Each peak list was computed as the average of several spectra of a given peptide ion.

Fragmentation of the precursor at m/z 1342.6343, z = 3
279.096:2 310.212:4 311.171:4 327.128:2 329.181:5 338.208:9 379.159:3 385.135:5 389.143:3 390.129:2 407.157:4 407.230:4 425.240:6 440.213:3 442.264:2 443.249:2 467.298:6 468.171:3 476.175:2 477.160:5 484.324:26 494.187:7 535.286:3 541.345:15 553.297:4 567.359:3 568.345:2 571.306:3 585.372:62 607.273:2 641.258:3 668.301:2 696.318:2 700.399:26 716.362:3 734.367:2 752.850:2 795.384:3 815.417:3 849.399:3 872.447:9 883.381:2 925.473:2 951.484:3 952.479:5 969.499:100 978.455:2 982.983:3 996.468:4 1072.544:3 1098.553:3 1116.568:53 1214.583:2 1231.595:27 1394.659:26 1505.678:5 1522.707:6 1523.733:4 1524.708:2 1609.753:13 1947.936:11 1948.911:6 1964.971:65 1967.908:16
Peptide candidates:
1. DM(+15.99)VDDEELLELVEMEVRELLSQYDFPGDDTPIVR [likely, 80%]
2. DMVDDEELLELVEM(+15.99)EVRELLSQYDFPGDDTPIVR [long shot, 10%]
Marked peaks under the best match: internal YD = 279.096; internal PIV = 310.212; internal LSQ-H2O = 311.171; internal LSQ = 329.181; internal SQY = 379.159; internal PGDD = 385.135; internal EME = 390.129; internal QYD = 407.157; internal LLSQ = 442.264; internal ELLS = 443.249; y4-NH3+ = 467.298; b4+ = 477.160; y4+ = 484.324; internal SQYD = 494.187; y5-H2O+ = 567.359; y5-NH3+ = 568.345; y5+ = 585.372; y6+ = 700.399; y13-H2O++ = 752.850; y7+ = 815.417; y8+ = 872.447; y9-H2O+ = 951.484; y9-NH3+ = 952.479; y9+ = 969.499; y17++ = 982.983; y10-H2O+ = 1098.553; y10+ = 1116.568; y11+ = 1231.595; y12+ = 1394.659; y13-NH3+ = 1505.678; y13+ = 1522.707; y13+ isotope = 1523.733; y14+ = 1609.753; y17-NH3+ = 1947.936; y17-NH3+ isotope = 1948.911; y17+ = 1964.971

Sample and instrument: Derived from Escherichia coli. The data were collected using HCD fragmentation.